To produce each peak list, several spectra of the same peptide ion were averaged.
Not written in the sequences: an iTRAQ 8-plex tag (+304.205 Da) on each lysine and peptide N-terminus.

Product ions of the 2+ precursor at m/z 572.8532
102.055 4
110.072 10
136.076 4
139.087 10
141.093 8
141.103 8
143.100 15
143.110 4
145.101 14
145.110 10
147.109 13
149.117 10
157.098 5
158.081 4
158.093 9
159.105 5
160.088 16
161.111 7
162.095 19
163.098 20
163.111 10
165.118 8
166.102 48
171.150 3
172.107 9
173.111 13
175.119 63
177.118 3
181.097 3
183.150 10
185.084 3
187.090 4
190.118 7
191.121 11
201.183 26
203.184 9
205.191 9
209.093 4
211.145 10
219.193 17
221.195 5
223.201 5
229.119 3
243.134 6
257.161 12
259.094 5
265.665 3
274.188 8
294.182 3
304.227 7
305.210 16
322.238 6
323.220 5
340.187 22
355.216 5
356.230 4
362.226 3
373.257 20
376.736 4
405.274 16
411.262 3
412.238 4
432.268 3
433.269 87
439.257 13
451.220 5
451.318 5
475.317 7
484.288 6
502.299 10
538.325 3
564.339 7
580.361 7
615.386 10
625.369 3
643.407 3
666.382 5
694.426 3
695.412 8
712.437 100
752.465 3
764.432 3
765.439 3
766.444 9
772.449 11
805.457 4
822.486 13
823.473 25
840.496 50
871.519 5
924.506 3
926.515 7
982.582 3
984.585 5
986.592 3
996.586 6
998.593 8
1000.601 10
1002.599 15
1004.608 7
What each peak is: 175.12 y1, 274.19 y2, 373.26 y3, 502.30 y4, 615.39 y5, 712.44 y6, 433.27 b1, 643.41 b3, 772.45 b4, 871.52 b5, 158.09 y1-NH3, 257.16 y2-NH3, 356.23 y3-NH3, 484.29 y4-H2O, 694.43 y6-H2O, 695.41 y6-NH3, 405.27 a1, 564.34 p-NH3^2, 340.19 PLE internal, 439.26 PLEV internal, 538.33 PLEVV internal, 102.06 imm E, 305.21 whole tag
Possible identities:
- QPLEVVR: confident
Molecular formula: C44[13C]7H89N14[15N]O14
Monoisotopic mass: 1143.6919 Da
Species: Escherichia coli

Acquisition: Species sampled: Escherichia coli. The fragmentation method was HCD.